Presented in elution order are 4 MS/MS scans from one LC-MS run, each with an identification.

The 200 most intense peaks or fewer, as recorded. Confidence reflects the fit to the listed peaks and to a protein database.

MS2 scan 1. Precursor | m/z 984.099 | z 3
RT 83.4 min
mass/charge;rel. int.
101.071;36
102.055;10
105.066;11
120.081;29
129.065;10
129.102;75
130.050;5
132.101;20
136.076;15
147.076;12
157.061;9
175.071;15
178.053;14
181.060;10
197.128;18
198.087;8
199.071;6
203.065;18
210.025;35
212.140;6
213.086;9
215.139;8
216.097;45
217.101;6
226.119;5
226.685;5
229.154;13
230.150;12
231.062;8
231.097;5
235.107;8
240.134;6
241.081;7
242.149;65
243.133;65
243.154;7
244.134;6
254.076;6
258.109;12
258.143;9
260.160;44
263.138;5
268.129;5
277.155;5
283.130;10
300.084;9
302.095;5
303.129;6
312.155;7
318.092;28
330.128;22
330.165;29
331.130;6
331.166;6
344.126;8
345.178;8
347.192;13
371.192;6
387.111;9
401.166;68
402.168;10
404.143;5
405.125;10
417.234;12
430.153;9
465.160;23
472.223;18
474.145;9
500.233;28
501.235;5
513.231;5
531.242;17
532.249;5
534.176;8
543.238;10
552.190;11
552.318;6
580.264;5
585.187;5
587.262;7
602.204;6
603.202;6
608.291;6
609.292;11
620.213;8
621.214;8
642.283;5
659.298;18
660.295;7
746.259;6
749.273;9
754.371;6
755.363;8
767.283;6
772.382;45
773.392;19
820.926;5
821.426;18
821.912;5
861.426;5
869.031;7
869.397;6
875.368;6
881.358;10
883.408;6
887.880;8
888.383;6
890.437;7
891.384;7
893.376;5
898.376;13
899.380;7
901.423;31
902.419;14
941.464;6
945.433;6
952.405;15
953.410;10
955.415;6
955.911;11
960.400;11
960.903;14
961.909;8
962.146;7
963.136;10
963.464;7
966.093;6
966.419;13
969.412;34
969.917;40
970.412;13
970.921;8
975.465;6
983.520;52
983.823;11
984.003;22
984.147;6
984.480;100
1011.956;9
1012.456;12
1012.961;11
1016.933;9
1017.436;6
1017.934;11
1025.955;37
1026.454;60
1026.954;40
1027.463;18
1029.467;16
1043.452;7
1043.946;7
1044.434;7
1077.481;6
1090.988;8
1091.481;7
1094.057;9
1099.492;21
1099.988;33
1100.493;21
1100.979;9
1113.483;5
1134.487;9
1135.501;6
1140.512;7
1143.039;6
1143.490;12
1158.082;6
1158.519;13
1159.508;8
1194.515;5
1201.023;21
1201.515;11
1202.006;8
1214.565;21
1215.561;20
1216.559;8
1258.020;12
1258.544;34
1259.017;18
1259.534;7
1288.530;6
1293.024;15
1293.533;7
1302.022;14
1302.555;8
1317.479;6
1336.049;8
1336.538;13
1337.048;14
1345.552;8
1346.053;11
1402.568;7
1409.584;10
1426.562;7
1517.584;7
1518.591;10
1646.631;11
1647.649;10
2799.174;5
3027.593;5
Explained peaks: 132.101 -> y(1), 260.160 -> y(2), 347.192 -> y(3), 898.376 -> y(8), 960.400 -> y(16) 2+, 1302.555 -> y(22) 2+, 230.150 -> b(2), 345.178 -> b(3), 531.242 -> b(5), 659.298 -> b(6), 772.382 -> b(7), 901.423 -> b(8), 1158.519 -> b(10), 887.880 -> b(15) 2+, 969.412 -> b(16) 2+, 1025.955 -> b(17) 2+, 1099.492 -> b(18) 2+, 1258.020 -> b(21) 2+, 242.149 -> y(2)-H2O, 243.133 -> y(2)-NH3, 330.165 -> y(3)-NH3, 881.358 -> y(8)-NH3, 1201.023 -> y(20)-NH3 2+, 212.140 -> b(2)-H2O, 513.231 -> b(5)-H2O, 754.371 -> b(7)-H2O, 755.363 -> b(7)-NH3, 883.408 -> b(8)-H2O, 1012.456 -> b(9)-NH3, 1140.512 -> b(10)-H2O, 960.903 -> b(16)-NH3 2+, 1090.988 -> b(18)-NH3 2+, 1134.487 -> b(19)-NH3 2+, 1293.024 -> b(22)-NH3 2+, 1336.049 -> b(23)-H2O 2+, 2799.174 -> b(24)-H2O, 300.084 -> int. SDD-H2O, 302.095 -> int. DGE, 303.129 -> int. SSQ, 318.092 -> int. SDD, 371.192 -> int. EQI, 405.125 -> int. SDDS, 430.153 -> int. DGEQ, 465.160 -> int. FSDD, 500.233 -> int. EQIE, 552.318 -> int. KYIF, 101.071 -> Imm-Q, 102.055 -> Imm-E, 120.081 -> Imm-F, 136.076 -> Imm-Y, 243.154 -> y(2)-H2O isotope, 244.134 -> y(2)-NH3 isotope, 331.166 -> y(3)-NH3 isotope, 501.235 -> int. EQIE isotope, 532.249 -> b(5) isotope, 773.392 -> b(7) isotope, 888.383 -> b(15) 2+ isotope, 899.380 -> y(8) isotope, 902.419 -> b(8) isotope, 969.917 -> b(16) 2+ isotope, 970.412 -> b(16) 2+ 2nd isotope, 970.921 -> b(16) 2+ 3rd isotope, 1026.454 -> b(17) 2+ isotope, 1026.954 -> b(17) 2+ 2nd isotope, 1027.463 -> b(17) 2+ 3rd isotope, 1091.481 -> b(18)-NH3 2+ isotope, 1099.988 -> b(18) 2+ isotope, 1100.493 -> b(18) 2+ 2nd isotope, 1201.515 -> y(20)-NH3 2+ isotope, 1202.006 -> y(20)-NH3 2+ 2nd isotope, 1293.533 -> b(22)-NH3 2+ isotope
Top hit: TKDGEQIEQEEDDEKYIFSDDSSQL with an M+2 precursor
Reliability: 0.98
Residues whose order the peaks leave open: T1-K2, G4-E5, E11-K15, S19-D21

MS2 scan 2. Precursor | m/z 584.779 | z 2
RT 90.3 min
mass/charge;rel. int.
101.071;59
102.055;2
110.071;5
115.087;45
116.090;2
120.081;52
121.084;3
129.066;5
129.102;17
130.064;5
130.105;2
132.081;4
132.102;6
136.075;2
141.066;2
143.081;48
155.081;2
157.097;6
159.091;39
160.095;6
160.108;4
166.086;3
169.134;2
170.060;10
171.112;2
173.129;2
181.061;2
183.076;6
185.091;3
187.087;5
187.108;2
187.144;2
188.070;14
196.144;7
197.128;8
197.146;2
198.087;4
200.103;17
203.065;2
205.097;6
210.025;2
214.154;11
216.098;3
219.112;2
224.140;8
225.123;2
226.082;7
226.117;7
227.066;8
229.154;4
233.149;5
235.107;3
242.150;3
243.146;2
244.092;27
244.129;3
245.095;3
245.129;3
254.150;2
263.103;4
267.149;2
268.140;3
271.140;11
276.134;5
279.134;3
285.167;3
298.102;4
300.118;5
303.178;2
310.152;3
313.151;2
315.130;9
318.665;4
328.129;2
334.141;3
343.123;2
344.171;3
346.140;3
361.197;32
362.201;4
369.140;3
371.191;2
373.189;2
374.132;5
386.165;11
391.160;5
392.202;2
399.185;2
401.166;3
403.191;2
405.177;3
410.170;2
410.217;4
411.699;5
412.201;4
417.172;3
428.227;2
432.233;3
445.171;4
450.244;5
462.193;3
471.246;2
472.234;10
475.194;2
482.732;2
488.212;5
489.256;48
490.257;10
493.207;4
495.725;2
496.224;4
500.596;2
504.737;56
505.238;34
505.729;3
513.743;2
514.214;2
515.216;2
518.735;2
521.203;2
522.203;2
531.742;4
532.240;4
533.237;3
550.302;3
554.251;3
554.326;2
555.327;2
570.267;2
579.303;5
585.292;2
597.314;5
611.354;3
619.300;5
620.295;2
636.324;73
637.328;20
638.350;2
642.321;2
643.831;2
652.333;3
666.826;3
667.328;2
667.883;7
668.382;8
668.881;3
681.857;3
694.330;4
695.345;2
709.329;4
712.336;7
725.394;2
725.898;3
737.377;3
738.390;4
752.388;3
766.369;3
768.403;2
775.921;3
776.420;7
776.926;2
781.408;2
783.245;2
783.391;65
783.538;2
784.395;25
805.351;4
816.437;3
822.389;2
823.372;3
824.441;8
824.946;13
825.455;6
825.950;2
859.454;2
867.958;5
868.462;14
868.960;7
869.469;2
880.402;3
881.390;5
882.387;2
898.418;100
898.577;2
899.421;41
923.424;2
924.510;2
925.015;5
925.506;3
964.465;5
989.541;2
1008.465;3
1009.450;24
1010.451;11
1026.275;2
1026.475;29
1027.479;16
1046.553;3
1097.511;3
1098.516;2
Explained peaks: 205.097 -> y(1), 361.197 -> y(2), 489.256 -> y(3), 636.324 -> y(4), 318.665 -> y(4) 2+, 783.391 -> y(5), 392.202 -> y(5) 2+, 898.418 -> y(6), 1026.475 -> y(7), 513.743 -> y(7) 2+, 1097.511 -> y(8), 143.081 -> b(2), 271.140 -> b(3), 386.165 -> b(4), 533.237 -> b(5), 964.465 -> b(8), 482.732 -> b(8) 2+, 187.087 -> y(1)-H2O, 344.171 -> y(2)-NH3, 471.246 -> y(3)-H2O, 472.234 -> y(3)-NH3, 619.300 -> y(4)-NH3, 310.152 -> y(4)-NH3 2+, 766.369 -> y(5)-NH3, 880.402 -> y(6)-H2O, 881.390 -> y(6)-NH3, 1008.465 -> y(7)-H2O, 1009.450 -> y(7)-NH3, 504.737 -> y(7)-H2O 2+, 369.140 -> b(4)-NH3, 115.087 -> a(2), 243.146 -> a(3), 505.238 -> a(5), 200.103 -> int. AQ, 216.098 -> int. QD-CO, 235.107 -> int. DF-CO, 244.092 -> int. QD, 263.103 -> int. DF, 276.134 -> int. FQ, 285.167 -> int. QR, 315.130 -> int. AQD, 391.160 -> int. QDF, 410.170 -> int. DFF, 432.233 -> int. FQR, 579.303 -> int. FFQR, 101.071 -> Imm-Q, 120.081 -> Imm-F, 159.091 -> Imm-W, 116.090 -> a(2) isotope, 121.084 -> Imm-F isotope, 160.095 -> Imm-W isotope, 245.095 -> int. QD isotope, 362.201 -> y(2) isotope, 490.257 -> y(3) isotope, 637.328 -> y(4) isotope, 784.395 -> y(5) isotope, 882.387 -> y(6)-NH3 isotope, 899.421 -> y(6) isotope, 1010.451 -> y(7)-NH3 isotope, 1027.479 -> y(7) isotope, 1098.516 -> y(8) isotope
Top hit: AAQDFFQRW
Reliability: 0.99
Residues whose order the peaks leave open: none

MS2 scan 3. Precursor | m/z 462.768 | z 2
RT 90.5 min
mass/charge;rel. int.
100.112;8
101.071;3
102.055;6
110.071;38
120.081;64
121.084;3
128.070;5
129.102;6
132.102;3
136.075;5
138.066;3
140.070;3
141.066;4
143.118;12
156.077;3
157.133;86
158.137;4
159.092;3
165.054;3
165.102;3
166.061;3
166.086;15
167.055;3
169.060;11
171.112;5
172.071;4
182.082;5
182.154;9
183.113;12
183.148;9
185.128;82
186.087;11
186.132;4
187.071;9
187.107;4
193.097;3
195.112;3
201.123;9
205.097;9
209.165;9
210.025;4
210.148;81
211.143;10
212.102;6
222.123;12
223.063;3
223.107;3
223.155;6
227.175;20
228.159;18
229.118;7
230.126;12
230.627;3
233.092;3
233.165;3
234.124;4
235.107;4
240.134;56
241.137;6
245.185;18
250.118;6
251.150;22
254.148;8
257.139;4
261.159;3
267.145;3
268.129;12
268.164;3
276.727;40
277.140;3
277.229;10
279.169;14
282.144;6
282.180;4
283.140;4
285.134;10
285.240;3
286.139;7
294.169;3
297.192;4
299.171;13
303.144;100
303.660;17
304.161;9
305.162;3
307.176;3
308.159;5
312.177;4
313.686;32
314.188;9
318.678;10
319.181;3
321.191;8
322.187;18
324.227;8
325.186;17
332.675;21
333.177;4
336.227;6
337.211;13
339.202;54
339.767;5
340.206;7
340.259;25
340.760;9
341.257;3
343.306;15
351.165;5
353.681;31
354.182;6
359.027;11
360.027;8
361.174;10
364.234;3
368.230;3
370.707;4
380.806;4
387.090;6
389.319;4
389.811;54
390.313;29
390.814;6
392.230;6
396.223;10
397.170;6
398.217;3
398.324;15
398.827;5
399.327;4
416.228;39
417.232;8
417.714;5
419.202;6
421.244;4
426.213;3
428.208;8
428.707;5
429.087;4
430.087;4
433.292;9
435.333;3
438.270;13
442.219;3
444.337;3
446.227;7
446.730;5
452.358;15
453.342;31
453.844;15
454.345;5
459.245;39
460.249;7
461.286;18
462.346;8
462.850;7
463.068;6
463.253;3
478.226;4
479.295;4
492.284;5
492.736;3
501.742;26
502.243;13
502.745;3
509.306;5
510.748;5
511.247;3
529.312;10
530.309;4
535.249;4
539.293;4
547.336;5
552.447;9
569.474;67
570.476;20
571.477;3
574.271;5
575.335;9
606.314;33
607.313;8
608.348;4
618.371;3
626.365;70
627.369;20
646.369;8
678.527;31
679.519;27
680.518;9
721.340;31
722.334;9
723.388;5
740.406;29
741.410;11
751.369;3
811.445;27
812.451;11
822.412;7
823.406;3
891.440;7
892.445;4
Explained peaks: 166.086 -> y(1), 303.144 -> y(2), 416.228 -> y(3), 529.312 -> y(4), 626.365 -> y(5), 313.686 -> y(5) 2+, 740.406 -> y(6), 370.707 -> y(6) 2+, 811.445 -> y(7), 185.128 -> b(2), 299.171 -> b(3), 396.223 -> b(4), 509.306 -> b(5), 285.134 -> y(2)-H2O, 398.217 -> y(3)-H2O, 723.388 -> y(6)-NH3, 282.144 -> b(3)-NH3, 492.284 -> b(5)-NH3, 157.133 -> a(2), 368.230 -> a(4), 283.140 -> int. ANP, 324.227 -> int. PIL, 325.186 -> int. NPI, 364.234 -> int. ILH, 438.270 -> int. NPIL, 461.286 -> int. PILH, 110.071 -> Imm-H, 120.081 -> Imm-F, 121.084 -> Imm-F isotope, 158.137 -> a(2) isotope, 186.132 -> b(2) isotope, 314.188 -> y(5) 2+ isotope, 417.232 -> y(3) isotope, 627.369 -> y(5) isotope, 741.410 -> y(6) isotope, 812.451 -> y(7) isotope
Top hit: IANPILHF
Reliability: 0.99
Residues whose order the peaks leave open: none

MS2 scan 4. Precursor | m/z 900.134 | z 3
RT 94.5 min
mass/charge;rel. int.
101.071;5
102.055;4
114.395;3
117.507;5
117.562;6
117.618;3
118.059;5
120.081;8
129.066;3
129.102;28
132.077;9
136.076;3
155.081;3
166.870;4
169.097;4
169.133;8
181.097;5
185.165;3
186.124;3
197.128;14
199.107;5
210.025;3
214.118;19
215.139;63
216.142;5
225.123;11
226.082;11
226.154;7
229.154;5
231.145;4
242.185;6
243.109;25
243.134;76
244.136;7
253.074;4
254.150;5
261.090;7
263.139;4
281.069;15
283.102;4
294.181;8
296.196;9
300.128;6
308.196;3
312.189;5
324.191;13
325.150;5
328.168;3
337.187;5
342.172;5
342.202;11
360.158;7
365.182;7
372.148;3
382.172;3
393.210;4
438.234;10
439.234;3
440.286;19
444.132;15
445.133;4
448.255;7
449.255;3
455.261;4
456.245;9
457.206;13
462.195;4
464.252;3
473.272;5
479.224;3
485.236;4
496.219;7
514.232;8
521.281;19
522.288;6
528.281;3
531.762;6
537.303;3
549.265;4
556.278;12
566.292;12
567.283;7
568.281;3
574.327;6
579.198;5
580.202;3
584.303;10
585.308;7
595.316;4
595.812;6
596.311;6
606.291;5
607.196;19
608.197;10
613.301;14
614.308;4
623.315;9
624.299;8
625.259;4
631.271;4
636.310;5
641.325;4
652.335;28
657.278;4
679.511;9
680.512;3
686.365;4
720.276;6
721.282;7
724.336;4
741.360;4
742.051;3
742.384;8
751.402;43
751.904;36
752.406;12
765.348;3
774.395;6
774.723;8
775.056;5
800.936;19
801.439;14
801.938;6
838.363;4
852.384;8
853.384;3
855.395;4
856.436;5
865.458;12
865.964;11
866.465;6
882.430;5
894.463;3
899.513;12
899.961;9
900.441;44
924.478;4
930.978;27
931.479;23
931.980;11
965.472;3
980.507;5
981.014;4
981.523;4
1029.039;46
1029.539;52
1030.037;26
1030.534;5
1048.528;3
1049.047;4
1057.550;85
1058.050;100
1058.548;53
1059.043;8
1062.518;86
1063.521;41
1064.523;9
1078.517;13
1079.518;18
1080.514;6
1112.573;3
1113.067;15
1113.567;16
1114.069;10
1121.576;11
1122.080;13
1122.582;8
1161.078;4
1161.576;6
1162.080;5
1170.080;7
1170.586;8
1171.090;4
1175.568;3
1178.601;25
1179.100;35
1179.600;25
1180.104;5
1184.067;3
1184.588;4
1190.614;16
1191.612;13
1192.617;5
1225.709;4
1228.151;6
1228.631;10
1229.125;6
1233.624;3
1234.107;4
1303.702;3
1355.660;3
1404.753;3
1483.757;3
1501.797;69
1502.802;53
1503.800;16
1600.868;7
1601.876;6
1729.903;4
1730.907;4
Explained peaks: 521.281 -> y(4), 636.310 -> y(5), 765.348 -> y(6), 852.384 -> y(7), 965.472 -> y(8), 1062.518 -> y(9), 531.762 -> y(9) 2+, 1190.614 -> y(10), 595.812 -> y(10) 2+, 1303.702 -> y(11), 1404.753 -> y(12), 1501.797 -> y(13), 751.402 -> y(13) 2+, 1600.868 -> y(14), 800.936 -> y(14) 2+, 1729.903 -> y(15), 865.458 -> y(15) 2+, 930.978 -> y(16) 2+, 980.507 -> y(17) 2+, 1029.039 -> y(18) 2+, 1057.550 -> y(19) 2+, 1121.576 -> y(20) 2+, 1178.601 -> y(21) 2+, 243.134 -> b(2), 342.202 -> b(3), 456.245 -> b(4), 584.303 -> b(5), 641.325 -> b(6), 1112.573 -> y(20)-H2O 2+, 1113.067 -> y(20)-NH3 2+, 1170.080 -> y(21)-NH3 2+, 225.123 -> b(2)-H2O, 324.191 -> b(3)-H2O, 438.234 -> b(4)-H2O, 566.292 -> b(5)-H2O, 623.315 -> b(6)-H2O, 624.299 -> b(6)-NH3, 1079.518 -> b(10)-H2O, 102.055 -> a(1), 215.139 -> a(2), 155.081 -> int. GP, 169.133 -> int. PV-CO, 181.097 -> int. PT-H2O, 186.124 -> int. VN-CO, 197.128 -> int. PV, 199.107 -> int. PT, 214.118 -> int. VN, 226.154 -> int. KP, 242.185 -> int. LK, 243.109 -> int. NQ, 254.150 -> int. GPV, 261.090 -> int. ME, 294.181 -> int. PTL-H2O, 300.128 -> int. NQG, 312.189 -> int. PTL, 328.168 -> int. PVM, 360.158 -> int. VME, 440.286 -> int. PTLK, 455.261 -> int. LVNQ, 556.278 -> int. PVMEV, 101.071 -> Imm-Q, 120.081 -> Imm-F, 216.142 -> a(2) isotope, 244.136 -> b(2) isotope, 439.234 -> b(4)-H2O isotope, 522.288 -> y(4) isotope, 585.308 -> b(5) isotope, 596.311 -> y(10) 2+ isotope, 751.904 -> y(13) 2+ isotope, 752.406 -> y(13) 2+ 2nd isotope, 801.439 -> y(14) 2+ isotope, 801.938 -> y(14) 2+ 2nd isotope, 853.384 -> y(7) isotope, 865.964 -> y(15) 2+ isotope, 866.465 -> y(15) 2+ 2nd isotope, 931.479 -> y(16) 2+ isotope, 931.980 -> y(16) 2+ 2nd isotope, 981.014 -> y(17) 2+ isotope, 981.523 -> y(17) 2+ 2nd isotope, 1029.539 -> y(18) 2+ isotope, 1030.037 -> y(18) 2+ 2nd isotope, 1030.534 -> y(18) 2+ 3rd isotope, 1058.050 -> y(19) 2+ isotope, 1058.548 -> y(19) 2+ 2nd isotope, 1059.043 -> y(19) 2+ 3rd isotope, 1063.521 -> y(9) isotope, 1064.523 -> y(9) 2nd isotope, 1080.514 -> b(10)-H2O isotope, 1113.567 -> y(20)-NH3 2+ isotope, 1114.069 -> y(20)-NH3 2+ 2nd isotope, 1122.080 -> y(20) 2+ isotope, 1122.582 -> y(20) 2+ 2nd isotope, 1170.586 -> y(21)-NH3 2+ isotope, 1171.090 -> y(21)-NH3 2+ 2nd isotope, 1179.100 -> y(21) 2+ isotope, 1179.600 -> y(21) 2+ 2nd isotope, 1180.104 -> y(21) 2+ 3rd isotope, 1191.612 -> y(10) isotope, 1192.617 -> y(10) 2nd isotope, 1502.802 -> y(13) isotope, 1503.800 -> y(13) 2nd isotope, 1601.876 -> y(14) isotope, 1730.907 -> y(15) isotope
Top hit: ELVNQGPVMEVPTLKPLSEDQARF with an M+1 precursor
Reliability: 0.99
Residues whose order the peaks leave open: E1-L2, Q21-F24

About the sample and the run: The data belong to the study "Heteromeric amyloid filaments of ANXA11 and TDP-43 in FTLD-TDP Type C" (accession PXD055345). Origin (species): Homo sapiens. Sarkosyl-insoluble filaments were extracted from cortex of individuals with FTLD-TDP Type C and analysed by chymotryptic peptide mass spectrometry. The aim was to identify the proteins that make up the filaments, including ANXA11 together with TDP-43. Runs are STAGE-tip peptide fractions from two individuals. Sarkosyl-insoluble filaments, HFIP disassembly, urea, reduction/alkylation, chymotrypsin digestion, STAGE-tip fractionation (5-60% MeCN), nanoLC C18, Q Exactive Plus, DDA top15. enzyme=chymotrypsin. Spectra were recorded on Q Exactive Plus using HCD fragmentation.